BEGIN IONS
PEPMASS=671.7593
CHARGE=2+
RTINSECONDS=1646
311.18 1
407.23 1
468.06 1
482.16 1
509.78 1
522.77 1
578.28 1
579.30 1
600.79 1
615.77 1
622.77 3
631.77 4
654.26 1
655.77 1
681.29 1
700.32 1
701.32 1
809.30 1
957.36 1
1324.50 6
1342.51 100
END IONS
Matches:
1. RDDFFY[Phospho]EDR | 90%
Elemental formula: C56H76N15O22P
Theoretical neutral mass: 1341.5027 Da
Mass error: +1.0 ppm
Intensity explained: 79%
Bonds covered: 2 of 8
Protein: RNA-binding protein 7 (RBM7, Q9Y580)
Order not fixed by the main ion series: R1-F4, Y6-R9
Fragment ions: 622.77 is precursor-H3PO4++, 681.29 is b5, 809.30 is y5, 1342.51 is precursor

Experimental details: The sample material stems from Homo sapiens. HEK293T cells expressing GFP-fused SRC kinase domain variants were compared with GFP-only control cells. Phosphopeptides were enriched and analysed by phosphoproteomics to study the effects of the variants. Conditions of this sample: strain: HEK293T; material: cell lysate; extract: TiO2 phosphopeptide enrichment. Digestion of the proteins employed trypsin.